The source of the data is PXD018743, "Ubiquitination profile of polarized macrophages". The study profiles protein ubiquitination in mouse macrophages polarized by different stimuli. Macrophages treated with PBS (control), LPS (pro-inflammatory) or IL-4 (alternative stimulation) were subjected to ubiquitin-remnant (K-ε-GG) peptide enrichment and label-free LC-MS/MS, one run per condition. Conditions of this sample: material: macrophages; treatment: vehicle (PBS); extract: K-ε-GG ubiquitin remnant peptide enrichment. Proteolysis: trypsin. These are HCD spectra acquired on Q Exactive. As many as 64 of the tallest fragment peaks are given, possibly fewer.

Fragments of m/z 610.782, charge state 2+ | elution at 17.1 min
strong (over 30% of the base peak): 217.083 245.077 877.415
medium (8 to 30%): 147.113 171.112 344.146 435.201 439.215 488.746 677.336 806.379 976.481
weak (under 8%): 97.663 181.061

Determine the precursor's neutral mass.
The calculation (m/z − 1.00728) × 2 returns 1219.549 Da.

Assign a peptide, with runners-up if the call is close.
DEVAEK(gg)C(cam)QK - very high, 99%

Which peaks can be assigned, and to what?
  147.11 y1+
  435.20 y3+
  677.34 y4+
  806.38 y5+
  877.42 y6+
  439.22 y6++
  976.48 y7+
  488.75 y7++
  245.08 b2+
  344.15 b3+
  217.08 a2+
  171.11 int. VA

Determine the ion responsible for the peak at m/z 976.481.
m/z 976.481, ion y7+, the last 7 residues (VAEKCQK), charge 1+.